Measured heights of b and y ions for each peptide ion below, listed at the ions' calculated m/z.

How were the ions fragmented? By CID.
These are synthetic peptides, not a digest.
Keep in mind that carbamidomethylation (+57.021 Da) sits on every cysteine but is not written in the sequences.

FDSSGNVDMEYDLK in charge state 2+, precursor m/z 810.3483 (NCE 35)
260.20  8 [y2]
263.10  4 [b2]
350.13  3 [b3]
375.22  9 [y3]
437.17  2 [b4]
494.19  1 [b5]
506.74  2 [y8 2+]
538.29  19 [y4]
592.27  3 [y10 2+]
608.23  8 [b6]
667.33  18 [y5]
679.30  26 [y12 2+]
707.30  20 [b7]
736.81  8 [y13 2+]
798.37  16 [y6]
822.33  4 [b8]
913.40  100 [y7]
953.37  4 [b9]
1012.47  27 [y8]
1082.41  11 [b10]
1126.51  17 [y9]
1183.53  27 [y10]
1245.47  7 [b11]
1270.56  17 [y11]
1357.59  12 [y12]
1360.50  13 [b12]
1472.62  3 [y13]
1473.58  7 [b13]

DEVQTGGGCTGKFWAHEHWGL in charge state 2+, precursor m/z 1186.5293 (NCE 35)
375.20  3 [y3]
472.20  12 [b4]
512.26  28 [y4]
573.25  5 [b5]
630.27  3 [b6]
641.30  12 [y5]
669.29  5 [b13 2+]
684.34  3 [y11 2+]
687.29  9 [b7]
744.32  3 [b8]
778.36  34 [y6]
843.39  3 [y14 2+]
849.40  34 [y7]
866.38  5 [b16 2+]
871.90  9 [y15 2+]
900.41  16 [y16 2+]
904.35  5 [b9]
930.90  12 [b17 2+]
950.93  45 [y17 2+]
999.43  90 [b18 2+]
1005.39  5 [b10]
1014.96  12 [y18 2+]
1035.48  41 [y8]
1062.42  7 [b11]
1064.49  53 [y19 2+]
1092.47  97 [b19 2+]
1120.98  36 [b20 2+]
1129.02  100 [y20 2+]
1310.64  9 [y10]
1337.58  26 [b13]
1367.66  19 [y11]
1468.71  17 [y12]
1523.66  17 [b14]
1594.70  16 [b15]
1628.74  7 [y13]
1685.76  14 [y14]
1731.75  31 [b16]
1742.79  10 [y15]
1799.81  19 [y16]
1860.80  29 [b17]
1900.85  16 [y17]
1997.86  3 [b18]

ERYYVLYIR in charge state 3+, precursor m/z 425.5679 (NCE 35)
175.12  3 [y1]
226.14  9 [y3 2+]
282.68  44 [y4 2+]
288.20  19 [y2]
306.64  3 [b4 2+]
332.21  6 [y5 2+]
356.18  37 [b5 2+]
412.72  72 [b6 2+]
413.74  28 [y6 2+]
451.27  100 [y3]
494.25  16 [b7 2+]
550.79  1 [b8 2+]
564.35  65 [y4]
573.33  4 [y8 2+]
612.28  19 [b4]
663.42  3 [y5]
711.35  34 [b5]
824.43  4 [b6]

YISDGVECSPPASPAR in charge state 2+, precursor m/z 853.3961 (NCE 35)
277.15  2 [b2]
343.21  14 [y3]
364.19  2 [b3]
430.24  24 [y4]
471.73  1 [y9 2+]
479.21  6 [b4]
501.28  2 [y5]
536.24  2 [b5]
598.33  13 [y6]
614.29  3 [y12 2+]
635.30  13 [b6]
671.81  6 [y13 2+]
695.38  100 [y7]
715.32  54 [y14 2+]
764.35  15 [b7]
771.86  5 [y15 2+]
782.42  38 [y8]
924.38  10 [b8]
942.45  35 [y9]
1011.41  29 [b9]
1071.49  63 [y10]
1108.46  5 [b10]
1170.56  7 [y11]
1205.51  2 [b11]
1227.58  17 [y12]
1276.55  23 [b12]
1342.61  12 [y13]
1363.58  19 [b13]
1429.64  11 [y14]
1531.67  5 [b15]

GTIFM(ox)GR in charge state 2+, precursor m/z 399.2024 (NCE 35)
159.08  9 [b2]
232.14  10 [y2]
272.16  8 [b3]
320.17  95 [y5 2+]
370.69  9 [y6 2+]
379.18  17 [y3]
419.23  5 [b4]
526.24  100 [y4]
566.26  6 [b5]
639.33  38 [y5]

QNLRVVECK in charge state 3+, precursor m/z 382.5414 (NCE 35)
307.14  29 [y2]
395.72  71 [y6 2+]
436.19  100 [y3]
452.26  57 [y7 2+]
500.26  14 [b8 2+]
509.28  29 [y8 2+]
535.25  29 [y4]

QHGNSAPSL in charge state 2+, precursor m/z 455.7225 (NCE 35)
219.13  6 [y2]
298.13  8 [b6 2+]
316.19  100 [y3]
346.66  10 [b7 2+]
387.22  5 [y4]
390.18  22 [b8 2+]
391.69  1 [y8 2+]
437.19  18 [b4]
474.26  2 [y5]
524.22  4 [b5]
595.26  87 [b6]
692.31  2 [b7]
779.34  5 [b8]

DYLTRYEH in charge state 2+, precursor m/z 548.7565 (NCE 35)
156.08  7 [y1]
279.10  23 [b2]
285.12  3 [y2]
353.17  3 [y5 2+]
392.18  6 [b3]
409.71  45 [y6 2+]
448.18  9 [y3]
471.22  2 [b7 2+]
491.24  100 [y7 2+]
493.23  9 [b4]
604.28  11 [y4]
649.33  10 [b5]
705.33  52 [y5]
812.39  10 [b6]
818.42  39 [y6]
941.44  83 [b7]